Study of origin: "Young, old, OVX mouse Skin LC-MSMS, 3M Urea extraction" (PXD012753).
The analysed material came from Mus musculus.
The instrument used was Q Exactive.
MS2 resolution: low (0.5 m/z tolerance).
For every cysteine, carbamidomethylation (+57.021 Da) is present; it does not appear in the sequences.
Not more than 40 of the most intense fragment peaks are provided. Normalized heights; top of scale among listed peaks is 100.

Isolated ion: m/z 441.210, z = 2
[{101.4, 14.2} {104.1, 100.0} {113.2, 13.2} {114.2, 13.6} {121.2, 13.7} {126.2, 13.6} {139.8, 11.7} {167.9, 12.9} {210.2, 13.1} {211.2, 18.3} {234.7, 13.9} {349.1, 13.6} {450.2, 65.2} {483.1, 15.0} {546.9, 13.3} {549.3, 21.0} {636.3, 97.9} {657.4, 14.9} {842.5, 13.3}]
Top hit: unknown